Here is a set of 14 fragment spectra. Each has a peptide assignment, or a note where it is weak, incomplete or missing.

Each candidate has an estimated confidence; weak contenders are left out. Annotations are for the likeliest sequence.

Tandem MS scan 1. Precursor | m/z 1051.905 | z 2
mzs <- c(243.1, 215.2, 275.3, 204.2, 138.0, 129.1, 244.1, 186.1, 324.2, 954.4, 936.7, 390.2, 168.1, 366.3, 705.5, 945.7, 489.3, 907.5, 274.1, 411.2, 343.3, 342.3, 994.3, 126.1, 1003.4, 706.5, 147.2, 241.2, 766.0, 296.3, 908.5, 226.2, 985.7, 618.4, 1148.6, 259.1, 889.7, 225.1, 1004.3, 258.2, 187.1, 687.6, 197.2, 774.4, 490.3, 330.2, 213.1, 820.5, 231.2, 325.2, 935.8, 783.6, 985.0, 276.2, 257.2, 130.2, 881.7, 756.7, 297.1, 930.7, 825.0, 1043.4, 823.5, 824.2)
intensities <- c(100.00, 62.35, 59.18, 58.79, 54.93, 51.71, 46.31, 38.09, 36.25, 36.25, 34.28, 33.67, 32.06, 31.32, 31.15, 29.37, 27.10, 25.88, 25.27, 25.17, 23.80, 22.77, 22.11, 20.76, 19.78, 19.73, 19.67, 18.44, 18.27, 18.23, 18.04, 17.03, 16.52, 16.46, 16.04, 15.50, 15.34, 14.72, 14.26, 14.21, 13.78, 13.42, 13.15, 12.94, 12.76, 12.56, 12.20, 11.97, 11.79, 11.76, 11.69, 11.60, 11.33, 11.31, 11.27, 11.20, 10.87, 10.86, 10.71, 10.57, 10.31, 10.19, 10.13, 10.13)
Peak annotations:
ion	m/z
b2	243.1
a2	215.2
y2	275.3
y1-18	129.1
b3-18	324.2
y3	390.2
y6	705.5
y4	489.3
y8	907.5
b4-98	411.2
b3	342.3
y1	147.2
y8 isotope	908.5
y5	618.4
y11-98	1148.6
b2-18	225.1
y7	820.5
y2-18	257.2
Suggested sequence: ELVS[+79.9663]SSSSGS[+79.9663]DSDSEVDKK
Estimated confidence: less likely
Lower-ranked matches: ELVSS[+79.9663]SSSGS[+79.9663]DSDSEVDKK - less likely; ELVSSS[+79.9663]SSGS[+79.9663]DSDSEVDKK - less likely; ELVSSSSS[+79.9663]GS[+79.9663]DSDSEVDKK - less likely
These differ only in where the modification sits.

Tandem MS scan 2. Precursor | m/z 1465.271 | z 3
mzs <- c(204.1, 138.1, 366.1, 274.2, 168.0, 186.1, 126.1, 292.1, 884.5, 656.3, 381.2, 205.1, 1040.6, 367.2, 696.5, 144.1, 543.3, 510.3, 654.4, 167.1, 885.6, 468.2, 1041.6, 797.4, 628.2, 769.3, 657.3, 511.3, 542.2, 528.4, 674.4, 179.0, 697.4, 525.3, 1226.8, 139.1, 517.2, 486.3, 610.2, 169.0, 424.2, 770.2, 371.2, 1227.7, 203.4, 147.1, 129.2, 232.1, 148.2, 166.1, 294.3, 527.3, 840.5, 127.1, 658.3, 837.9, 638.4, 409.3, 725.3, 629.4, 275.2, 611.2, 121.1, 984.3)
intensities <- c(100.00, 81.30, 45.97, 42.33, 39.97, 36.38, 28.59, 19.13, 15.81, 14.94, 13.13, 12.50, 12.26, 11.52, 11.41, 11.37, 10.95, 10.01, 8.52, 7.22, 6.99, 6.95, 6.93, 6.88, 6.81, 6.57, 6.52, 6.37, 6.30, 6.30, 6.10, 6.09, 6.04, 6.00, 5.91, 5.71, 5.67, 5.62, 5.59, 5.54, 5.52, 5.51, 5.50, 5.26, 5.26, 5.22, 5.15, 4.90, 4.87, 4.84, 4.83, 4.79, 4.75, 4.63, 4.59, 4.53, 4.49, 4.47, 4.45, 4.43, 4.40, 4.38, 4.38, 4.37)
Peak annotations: -
Suggested sequence: none found

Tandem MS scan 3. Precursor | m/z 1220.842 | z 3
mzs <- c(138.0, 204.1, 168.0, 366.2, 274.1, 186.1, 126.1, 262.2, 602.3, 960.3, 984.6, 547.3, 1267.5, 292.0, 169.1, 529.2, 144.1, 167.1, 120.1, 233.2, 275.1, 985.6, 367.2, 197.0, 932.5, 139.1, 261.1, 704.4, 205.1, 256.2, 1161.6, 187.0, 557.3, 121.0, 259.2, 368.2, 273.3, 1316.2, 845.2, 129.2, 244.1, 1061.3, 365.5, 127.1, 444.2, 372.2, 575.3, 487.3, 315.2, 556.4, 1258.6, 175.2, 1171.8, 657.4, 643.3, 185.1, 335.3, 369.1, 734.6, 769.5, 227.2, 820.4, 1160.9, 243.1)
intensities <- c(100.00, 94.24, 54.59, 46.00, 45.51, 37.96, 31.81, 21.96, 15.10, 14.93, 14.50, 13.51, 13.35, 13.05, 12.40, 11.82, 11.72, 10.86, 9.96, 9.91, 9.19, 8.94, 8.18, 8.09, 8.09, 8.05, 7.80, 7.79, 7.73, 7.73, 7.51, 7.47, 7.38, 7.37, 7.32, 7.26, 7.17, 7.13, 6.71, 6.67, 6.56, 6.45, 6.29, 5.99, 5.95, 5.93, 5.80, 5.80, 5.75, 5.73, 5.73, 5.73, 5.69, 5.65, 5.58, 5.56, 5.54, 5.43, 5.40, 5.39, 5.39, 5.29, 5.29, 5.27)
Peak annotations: -
Suggested sequence: no reliable match

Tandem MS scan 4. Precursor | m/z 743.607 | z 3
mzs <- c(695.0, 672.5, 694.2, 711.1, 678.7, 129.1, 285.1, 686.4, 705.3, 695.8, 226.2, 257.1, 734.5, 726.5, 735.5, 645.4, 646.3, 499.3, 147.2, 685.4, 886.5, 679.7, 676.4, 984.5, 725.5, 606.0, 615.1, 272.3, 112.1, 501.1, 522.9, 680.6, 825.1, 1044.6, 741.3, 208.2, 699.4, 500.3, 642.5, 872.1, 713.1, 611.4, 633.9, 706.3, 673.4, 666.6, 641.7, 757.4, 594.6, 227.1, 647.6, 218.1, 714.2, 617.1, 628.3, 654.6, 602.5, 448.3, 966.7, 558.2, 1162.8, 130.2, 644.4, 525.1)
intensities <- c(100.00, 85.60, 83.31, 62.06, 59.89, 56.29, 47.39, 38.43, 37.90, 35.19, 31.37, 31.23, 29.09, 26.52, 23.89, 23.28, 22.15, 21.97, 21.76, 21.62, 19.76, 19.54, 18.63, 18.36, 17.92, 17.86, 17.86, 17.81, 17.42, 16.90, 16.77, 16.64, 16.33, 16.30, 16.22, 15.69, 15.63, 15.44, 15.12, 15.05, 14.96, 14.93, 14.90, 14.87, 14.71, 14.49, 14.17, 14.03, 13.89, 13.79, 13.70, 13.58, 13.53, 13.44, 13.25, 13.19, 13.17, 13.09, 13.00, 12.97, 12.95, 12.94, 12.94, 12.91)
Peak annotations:
ion	m/z
b16^3	695.0
b10^2	672.5
precursor-98^3	711.1
y1-18	129.1
b2	285.1
a2	257.1
y4	499.3
y1	147.2
y7	886.5
b4	615.1
y5-17	611.4
y6	757.4
y5	628.3
b3	448.3
Suggested sequence: HFYS[+79.9663]S[+79.9663]SESEEEEESHKK
Estimated confidence: less likely
Lower-ranked matches: HFYS[+79.9663]SS[+79.9663]ESEEEEESHKK - less likely; HFYS[+79.9663]SSES[+79.9663]EEEEESHKK - less likely; HFYSS[+79.9663]S[+79.9663]ESEEEEESHKK - less likely
These differ only in where the modification sits.
Species: Homo sapiens

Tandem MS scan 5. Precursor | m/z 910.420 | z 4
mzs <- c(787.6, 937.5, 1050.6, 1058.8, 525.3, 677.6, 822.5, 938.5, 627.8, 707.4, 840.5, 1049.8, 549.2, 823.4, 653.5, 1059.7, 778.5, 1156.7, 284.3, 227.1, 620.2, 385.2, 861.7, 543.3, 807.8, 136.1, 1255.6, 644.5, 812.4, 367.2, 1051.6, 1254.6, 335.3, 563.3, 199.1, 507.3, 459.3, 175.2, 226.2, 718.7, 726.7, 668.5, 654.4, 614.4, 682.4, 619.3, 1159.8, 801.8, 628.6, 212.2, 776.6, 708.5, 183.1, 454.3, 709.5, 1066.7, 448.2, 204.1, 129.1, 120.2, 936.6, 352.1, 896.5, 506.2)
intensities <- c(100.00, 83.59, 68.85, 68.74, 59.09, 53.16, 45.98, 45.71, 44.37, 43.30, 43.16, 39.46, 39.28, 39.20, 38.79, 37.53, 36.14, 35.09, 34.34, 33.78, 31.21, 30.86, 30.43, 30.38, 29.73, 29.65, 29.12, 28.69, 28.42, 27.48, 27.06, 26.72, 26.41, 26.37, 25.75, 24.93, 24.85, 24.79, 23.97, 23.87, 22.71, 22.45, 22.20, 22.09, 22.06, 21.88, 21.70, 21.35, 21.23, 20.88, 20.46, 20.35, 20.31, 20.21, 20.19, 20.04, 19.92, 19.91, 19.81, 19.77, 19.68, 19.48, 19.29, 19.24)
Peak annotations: -
Suggested sequence: unidentified

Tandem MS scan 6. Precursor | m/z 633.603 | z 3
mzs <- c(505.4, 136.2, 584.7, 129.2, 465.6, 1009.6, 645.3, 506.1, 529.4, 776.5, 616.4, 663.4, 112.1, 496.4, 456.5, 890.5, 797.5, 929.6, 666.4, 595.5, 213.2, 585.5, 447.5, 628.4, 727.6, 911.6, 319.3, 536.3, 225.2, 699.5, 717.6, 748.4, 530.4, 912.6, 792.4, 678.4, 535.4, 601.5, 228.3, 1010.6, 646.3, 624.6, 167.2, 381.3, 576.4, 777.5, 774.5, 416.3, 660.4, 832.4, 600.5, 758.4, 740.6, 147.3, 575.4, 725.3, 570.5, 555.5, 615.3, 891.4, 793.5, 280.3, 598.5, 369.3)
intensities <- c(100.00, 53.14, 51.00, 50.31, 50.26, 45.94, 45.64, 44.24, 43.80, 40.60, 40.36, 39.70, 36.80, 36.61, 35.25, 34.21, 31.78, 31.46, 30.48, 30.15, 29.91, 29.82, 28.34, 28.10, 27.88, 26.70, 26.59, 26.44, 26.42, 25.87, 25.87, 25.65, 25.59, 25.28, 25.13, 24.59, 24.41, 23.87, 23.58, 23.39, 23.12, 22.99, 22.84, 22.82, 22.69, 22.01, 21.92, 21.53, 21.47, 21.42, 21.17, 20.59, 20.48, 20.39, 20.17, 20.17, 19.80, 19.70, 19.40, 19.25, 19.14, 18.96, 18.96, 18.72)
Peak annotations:
ion	m/z
y9^2	505.4
y1-18	129.2
y9	1009.6
b6-18	645.3
y5	529.4
b7	776.5
b6	663.4
y9-98^2 or y8^2	456.5
b8	890.5
y7	797.5
y9-98	911.6
y3	319.3
b2	225.2
y7-98	699.5
a7	748.4
b15-98^2 or b8-98	792.4
b7-98 or y6-18	678.4
y9 isotope	1010.6
b6-18 isotope	646.3
b4-98	381.3
b7 isotope	777.5
b15-18^2	832.4
b7-18	758.4
y1	147.3
b13-18^2	725.3
b8 isotope	891.4
y6-98	598.5
Suggested sequence: SHSS[+79.9663]PSLNPDTS[+79.9663]PITAK
Estimated confidence: about even
Lower-ranked matches: SHSS[+79.9663]PSLNPDT[+79.9663]SPITAK - less likely; SHS[+79.9663]SPSLNPDTS[+79.9663]PITAK - less likely; SHS[+79.9663]SPSLNPDT[+79.9663]SPITAK - less likely
These differ only in where the modification sits.
Species: Homo sapiens

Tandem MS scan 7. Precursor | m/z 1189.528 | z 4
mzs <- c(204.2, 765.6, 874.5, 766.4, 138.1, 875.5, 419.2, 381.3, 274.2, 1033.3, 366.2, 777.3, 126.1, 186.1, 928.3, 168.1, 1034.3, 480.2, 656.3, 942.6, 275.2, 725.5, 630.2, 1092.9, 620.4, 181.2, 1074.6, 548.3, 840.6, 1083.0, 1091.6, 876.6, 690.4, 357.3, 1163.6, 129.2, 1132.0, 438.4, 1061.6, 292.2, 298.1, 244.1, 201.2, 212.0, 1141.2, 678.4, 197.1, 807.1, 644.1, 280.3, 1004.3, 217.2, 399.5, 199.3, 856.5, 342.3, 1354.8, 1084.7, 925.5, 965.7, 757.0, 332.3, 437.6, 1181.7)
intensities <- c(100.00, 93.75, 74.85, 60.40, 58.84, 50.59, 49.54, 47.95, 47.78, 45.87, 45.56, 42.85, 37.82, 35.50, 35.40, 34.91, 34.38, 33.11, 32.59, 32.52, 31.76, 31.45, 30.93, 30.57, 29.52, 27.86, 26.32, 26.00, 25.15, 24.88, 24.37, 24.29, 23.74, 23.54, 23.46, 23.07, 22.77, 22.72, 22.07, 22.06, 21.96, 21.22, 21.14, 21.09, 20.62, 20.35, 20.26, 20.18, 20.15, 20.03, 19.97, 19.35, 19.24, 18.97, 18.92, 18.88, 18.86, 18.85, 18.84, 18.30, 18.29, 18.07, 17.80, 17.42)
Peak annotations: -
Suggested sequence: unidentified

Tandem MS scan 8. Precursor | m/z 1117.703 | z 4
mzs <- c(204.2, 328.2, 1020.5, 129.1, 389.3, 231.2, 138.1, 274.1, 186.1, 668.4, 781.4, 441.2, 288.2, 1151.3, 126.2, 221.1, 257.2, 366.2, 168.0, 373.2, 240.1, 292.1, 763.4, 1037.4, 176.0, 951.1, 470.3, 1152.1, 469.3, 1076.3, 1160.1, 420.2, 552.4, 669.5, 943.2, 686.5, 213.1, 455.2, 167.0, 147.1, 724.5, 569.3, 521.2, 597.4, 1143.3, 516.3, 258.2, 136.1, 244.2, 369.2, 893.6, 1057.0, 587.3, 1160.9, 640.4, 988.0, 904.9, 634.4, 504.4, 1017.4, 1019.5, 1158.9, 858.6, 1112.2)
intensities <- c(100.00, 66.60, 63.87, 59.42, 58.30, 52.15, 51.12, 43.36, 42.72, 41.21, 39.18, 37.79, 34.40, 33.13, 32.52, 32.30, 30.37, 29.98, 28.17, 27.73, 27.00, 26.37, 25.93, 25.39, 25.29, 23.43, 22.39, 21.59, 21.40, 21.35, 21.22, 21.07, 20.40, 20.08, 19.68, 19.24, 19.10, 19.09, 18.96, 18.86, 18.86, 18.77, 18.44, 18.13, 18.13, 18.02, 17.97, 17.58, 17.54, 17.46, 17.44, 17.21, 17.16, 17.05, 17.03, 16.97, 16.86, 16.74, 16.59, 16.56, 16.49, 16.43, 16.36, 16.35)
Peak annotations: -
Suggested sequence: no reliable match

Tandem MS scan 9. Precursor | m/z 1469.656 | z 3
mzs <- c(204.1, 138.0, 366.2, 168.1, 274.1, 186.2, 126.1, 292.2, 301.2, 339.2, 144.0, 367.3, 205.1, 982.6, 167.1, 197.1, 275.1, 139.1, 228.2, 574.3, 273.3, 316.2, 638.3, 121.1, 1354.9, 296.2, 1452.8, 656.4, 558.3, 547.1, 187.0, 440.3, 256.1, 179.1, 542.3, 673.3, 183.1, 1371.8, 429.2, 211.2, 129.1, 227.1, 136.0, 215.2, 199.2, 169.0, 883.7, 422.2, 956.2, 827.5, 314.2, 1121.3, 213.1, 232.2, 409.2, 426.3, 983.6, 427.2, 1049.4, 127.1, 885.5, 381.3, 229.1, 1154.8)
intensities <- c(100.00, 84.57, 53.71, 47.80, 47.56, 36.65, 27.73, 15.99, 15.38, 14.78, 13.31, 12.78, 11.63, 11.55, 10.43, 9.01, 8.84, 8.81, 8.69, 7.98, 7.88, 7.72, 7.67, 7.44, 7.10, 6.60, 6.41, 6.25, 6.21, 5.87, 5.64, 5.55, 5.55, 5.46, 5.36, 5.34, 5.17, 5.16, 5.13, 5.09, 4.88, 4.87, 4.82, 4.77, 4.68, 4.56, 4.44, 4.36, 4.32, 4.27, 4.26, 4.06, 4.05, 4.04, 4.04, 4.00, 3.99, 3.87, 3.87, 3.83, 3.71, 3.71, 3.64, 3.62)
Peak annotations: -
Suggested sequence: not identified

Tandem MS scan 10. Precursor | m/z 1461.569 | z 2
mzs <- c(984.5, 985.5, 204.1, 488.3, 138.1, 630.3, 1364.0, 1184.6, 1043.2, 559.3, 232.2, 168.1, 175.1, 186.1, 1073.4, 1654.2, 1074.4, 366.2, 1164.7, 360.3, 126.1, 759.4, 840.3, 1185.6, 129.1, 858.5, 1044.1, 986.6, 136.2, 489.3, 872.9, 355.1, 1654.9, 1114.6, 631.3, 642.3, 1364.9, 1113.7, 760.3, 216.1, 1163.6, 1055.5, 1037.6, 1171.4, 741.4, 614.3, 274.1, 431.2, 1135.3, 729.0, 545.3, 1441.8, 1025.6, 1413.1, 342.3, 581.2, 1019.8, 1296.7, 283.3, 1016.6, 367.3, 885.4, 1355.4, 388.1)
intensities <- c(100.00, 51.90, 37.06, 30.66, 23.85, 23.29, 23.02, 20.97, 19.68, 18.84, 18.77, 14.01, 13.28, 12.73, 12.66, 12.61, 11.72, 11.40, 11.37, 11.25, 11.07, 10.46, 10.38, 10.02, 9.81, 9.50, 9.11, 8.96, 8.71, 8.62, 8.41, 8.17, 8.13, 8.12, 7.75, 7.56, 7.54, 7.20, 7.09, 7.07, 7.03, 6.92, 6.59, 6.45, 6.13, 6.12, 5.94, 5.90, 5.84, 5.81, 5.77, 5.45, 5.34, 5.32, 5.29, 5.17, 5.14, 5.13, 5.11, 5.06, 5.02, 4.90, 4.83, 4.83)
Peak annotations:
ion	m/z
y10	984.5
y10 isotope	985.5
y5	488.3
y7	630.3
y12	1184.6
y6	559.3
y2	232.2
y1	175.1
y3	360.3
y8	759.4
y12 isotope	1185.6
y5 isotope	489.3
y7 isotope	631.3
y11	1113.7
y23-98^2	1163.6
b11-98	1171.4
y8-18	741.4
y4	431.2
b6-98	545.3
y14	1441.8
y3-18	342.3
y13-17	1296.7
b2	283.3
Suggested sequence: T[+79.9663]TESGSDSES[+79.9663]KPDQEAEPQEAAGAQGR
Estimated confidence: less likely
Lower-ranked matches: TT[+79.9663]ESGSDSES[+79.9663]KPDQEAEPQEAAGAQGR - less likely; TTES[+79.9663]GSDSES[+79.9663]KPDQEAEPQEAAGAQGR - less likely; T[+79.9663]TESGSDS[+79.9663]ESKPDQEAEPQEAAGAQGR - less likely
These differ only in where the modification sits.

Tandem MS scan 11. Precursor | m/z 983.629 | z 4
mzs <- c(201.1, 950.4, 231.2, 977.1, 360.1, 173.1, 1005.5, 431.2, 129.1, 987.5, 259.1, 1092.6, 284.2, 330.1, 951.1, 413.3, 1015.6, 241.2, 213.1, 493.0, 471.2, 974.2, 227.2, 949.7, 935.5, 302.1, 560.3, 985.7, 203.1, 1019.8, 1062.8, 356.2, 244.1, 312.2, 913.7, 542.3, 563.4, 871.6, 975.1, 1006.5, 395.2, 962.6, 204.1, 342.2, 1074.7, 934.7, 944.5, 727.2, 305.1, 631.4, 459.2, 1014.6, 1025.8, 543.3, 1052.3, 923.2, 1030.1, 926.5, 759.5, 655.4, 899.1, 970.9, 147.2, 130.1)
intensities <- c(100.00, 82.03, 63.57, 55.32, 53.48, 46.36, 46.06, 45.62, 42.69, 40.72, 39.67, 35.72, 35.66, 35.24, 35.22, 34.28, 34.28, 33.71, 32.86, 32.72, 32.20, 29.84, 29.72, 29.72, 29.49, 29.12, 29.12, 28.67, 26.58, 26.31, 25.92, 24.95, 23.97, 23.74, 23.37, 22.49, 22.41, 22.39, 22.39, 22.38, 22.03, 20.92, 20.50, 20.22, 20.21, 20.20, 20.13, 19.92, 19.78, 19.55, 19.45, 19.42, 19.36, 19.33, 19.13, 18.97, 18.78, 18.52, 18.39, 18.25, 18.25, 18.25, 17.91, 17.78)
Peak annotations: -
Suggested sequence: unidentified

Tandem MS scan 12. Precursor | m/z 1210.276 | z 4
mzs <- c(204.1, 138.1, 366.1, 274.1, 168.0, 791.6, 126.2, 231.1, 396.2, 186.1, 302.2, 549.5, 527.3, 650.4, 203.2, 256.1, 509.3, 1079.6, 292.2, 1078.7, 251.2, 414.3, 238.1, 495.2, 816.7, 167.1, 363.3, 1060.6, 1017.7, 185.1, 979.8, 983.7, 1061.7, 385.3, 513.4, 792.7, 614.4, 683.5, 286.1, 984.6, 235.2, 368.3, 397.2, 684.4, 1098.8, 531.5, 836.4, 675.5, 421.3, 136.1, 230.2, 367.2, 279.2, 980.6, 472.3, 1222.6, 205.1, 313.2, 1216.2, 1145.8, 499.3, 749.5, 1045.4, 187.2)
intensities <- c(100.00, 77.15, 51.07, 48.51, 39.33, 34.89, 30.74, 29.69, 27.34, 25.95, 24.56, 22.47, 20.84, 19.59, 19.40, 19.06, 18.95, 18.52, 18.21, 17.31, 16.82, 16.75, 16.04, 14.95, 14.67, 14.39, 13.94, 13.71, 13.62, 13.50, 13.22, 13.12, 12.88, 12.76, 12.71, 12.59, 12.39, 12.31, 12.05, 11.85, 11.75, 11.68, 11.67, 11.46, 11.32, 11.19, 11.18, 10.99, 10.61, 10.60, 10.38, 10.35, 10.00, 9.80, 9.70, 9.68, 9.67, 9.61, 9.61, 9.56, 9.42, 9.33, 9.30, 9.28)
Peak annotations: -
Suggested sequence: unassigned

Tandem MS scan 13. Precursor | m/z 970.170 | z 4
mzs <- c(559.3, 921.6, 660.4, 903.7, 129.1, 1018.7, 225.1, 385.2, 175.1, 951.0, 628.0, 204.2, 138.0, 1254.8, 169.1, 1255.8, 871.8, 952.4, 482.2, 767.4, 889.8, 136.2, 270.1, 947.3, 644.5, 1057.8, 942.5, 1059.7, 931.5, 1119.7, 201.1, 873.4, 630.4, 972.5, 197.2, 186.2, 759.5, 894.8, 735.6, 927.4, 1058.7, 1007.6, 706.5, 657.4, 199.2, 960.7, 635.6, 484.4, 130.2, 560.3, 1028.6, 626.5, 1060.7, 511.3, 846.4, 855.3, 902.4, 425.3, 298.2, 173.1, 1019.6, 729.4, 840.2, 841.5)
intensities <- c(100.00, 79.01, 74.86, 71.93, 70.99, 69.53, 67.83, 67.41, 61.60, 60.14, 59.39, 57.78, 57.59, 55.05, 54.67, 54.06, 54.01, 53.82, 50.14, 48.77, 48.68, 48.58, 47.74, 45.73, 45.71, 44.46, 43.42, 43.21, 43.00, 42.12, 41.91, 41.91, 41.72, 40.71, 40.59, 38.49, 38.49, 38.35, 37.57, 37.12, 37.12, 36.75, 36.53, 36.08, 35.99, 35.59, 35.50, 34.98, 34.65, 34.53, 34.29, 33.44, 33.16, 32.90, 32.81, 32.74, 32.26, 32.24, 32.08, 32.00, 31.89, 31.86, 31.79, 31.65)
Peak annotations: -
Suggested sequence: not identified

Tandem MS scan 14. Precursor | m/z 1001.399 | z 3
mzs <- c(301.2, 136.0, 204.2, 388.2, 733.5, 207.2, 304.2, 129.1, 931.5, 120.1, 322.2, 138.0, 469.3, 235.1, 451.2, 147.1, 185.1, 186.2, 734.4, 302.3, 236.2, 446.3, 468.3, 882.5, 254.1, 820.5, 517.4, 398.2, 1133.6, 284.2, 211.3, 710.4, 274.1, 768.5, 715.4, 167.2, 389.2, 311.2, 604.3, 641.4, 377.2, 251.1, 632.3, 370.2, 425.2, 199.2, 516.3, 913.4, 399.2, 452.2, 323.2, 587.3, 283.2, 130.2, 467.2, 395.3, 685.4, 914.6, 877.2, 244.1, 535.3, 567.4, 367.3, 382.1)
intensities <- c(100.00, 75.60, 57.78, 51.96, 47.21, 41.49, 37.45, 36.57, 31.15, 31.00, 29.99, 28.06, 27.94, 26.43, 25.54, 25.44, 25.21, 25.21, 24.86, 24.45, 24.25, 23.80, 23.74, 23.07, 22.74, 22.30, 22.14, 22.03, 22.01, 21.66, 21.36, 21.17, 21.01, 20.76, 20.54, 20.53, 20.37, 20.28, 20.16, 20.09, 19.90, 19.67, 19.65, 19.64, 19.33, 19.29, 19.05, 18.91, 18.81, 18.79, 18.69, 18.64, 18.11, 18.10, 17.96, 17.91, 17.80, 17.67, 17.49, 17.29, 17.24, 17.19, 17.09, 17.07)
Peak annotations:
ion	m/z
y3	301.2
immonium Y	136.0
y2	204.2
y4	388.2
y7	733.5
a2	207.2
b3-18	304.2
y1-18	129.1
y17^2	931.5
immonium F	120.1
b3	322.2
b2	235.1
y1	147.1
y2-18	186.2
y8	820.5
y3-17	284.2
b14^2	768.5
y7-18	715.4
a5	604.3
b5	632.3
y4-18	370.2
y3-18	283.2
b4-18	467.2
b6-18 or y13-98^2	685.4
y5	535.3
y7^2	367.3
Suggested sequence: AYSYFASSS[+79.9663]PPLSPSS[+79.9663]PS[+79.9663]ESPTFSPGK
Estimated confidence: less likely
Lower-ranked matches: AYSYFASSS[+79.9663]PPLS[+79.9663]PSSPS[+79.9663]ESPTFSPGK - less likely; AYSYFASSS[+79.9663]PPLSPS[+79.9663]SPS[+79.9663]ESPTFSPGK - less likely; AYSYFASS[+79.9663]S[+79.9663]PPLSPSSPS[+79.9663]ESPTFSPGK - less likely
These differ only in where the modification sits.
Species: Homo sapiens

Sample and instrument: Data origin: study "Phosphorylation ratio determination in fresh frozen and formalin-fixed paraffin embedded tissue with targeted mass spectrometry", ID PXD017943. Biological source: Homo sapiens. The experiment used Orbitrap Fusion Lumos as its mass spectrometer. Fragments were measured at unit resolution, so match them within 0.5 m/z.